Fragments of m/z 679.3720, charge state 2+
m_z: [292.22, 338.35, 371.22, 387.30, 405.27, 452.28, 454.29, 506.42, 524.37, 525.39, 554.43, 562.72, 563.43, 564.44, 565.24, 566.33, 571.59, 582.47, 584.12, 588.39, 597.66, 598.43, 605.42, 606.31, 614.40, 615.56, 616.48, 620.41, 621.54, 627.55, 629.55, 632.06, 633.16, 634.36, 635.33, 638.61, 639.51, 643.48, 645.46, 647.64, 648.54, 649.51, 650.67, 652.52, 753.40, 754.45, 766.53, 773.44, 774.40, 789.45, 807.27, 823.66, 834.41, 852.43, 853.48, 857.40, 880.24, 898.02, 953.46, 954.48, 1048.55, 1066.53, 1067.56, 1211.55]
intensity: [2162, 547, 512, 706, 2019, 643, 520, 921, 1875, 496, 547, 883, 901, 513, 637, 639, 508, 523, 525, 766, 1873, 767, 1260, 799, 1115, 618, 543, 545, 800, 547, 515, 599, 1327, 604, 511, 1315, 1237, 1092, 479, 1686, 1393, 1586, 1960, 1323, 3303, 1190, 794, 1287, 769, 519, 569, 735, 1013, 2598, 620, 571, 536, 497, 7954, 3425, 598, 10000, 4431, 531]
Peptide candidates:
1. YKITVNDYTIK, 99%
Calculated mass: 1356.7289 Da | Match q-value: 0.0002 | From protein: dihydrolipoyllysine-residue acetyltransferase (TCDM_04768, V5BFP9) | Neutral mass: 1356.729 Da
Assignments:
524.37 → y4
753.40 → y6
852.43 → y7
953.46 → y8
1066.53 → y9
292.22 → b2
405.27 → b3
506.42 → b4
605.42 → b5
834.41 → b7
1211.55 → b10
1048.55 → y9-H2O
387.30 → b3-H2O
588.39 → b5-NH3
525.39 → y4 M+1
754.45 → y6 M+1
853.48 → y7 M+1
954.48 → y8 M+1
1067.56 → y9 M+1

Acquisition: This one is from Trypanosoma cruzi Dm28c. Conditions of this sample: strain: Dm28c; genotype: wild type. The protease used was trypsin. Data were collected on LTQ Orbitrap XL ETD. Expect fragment mass errors of up to 0.5 m/z.